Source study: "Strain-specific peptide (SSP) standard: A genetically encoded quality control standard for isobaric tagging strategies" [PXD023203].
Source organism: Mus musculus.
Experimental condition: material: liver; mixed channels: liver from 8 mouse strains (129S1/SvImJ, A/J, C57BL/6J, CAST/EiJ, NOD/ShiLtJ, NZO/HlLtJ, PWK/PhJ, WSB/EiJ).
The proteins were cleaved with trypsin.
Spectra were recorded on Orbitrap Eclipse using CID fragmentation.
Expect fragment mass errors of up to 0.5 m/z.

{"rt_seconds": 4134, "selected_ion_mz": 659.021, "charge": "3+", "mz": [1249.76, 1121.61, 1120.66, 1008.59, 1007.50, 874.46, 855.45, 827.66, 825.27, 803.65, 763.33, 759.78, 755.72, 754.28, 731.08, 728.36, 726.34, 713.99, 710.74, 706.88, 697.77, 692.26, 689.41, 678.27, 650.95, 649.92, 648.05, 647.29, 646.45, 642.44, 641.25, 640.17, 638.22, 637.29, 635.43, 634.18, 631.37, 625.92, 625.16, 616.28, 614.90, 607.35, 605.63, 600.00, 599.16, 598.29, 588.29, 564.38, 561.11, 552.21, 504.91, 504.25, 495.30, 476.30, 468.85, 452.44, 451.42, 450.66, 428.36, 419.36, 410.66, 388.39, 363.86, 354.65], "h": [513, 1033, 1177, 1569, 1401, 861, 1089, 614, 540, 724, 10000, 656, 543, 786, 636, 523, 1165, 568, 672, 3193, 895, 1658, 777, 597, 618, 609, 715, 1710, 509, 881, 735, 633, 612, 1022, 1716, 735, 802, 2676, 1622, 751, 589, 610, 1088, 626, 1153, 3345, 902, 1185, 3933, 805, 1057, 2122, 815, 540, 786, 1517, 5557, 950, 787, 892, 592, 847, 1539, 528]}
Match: (+304.21)-QDGSPFAIEQM(+15.99)K(+304.21) - very high
Modified residues: a TMTpro tag on the N-terminus, oxidation on M11 and a TMTpro tag on K12
Explained intensity: 55%
Backbone bonds with an ion: 7 of 11
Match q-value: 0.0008
Protein: 3-hydroxyisobutyryl-CoA hydrolase, mitochondrial (Hibch, Q8QZS1)
Neutral mass: 1974.041 Da
Order taken from the database: Q1-S4, P5-F6
Assignments: 451.42 y1, 598.29 y2, 726.34 y3, 363.86 y3++, 855.45 y4, 428.36 y4++, 642.44 y8++, 692.26 b4, 468.85 b6++, 1007.50 b7, 504.25 b7++, 1120.66 b8, 561.11 b8++, 1249.76 b9, 625.16 b9++, 689.41 b10++, 763.33 b11++, 588.29 b3-NH3, 495.30 b7-H2O++, 616.28 b9-H2O++, 452.44 y1 iso1, 599.16 y2 iso1, 1121.61 b8 iso1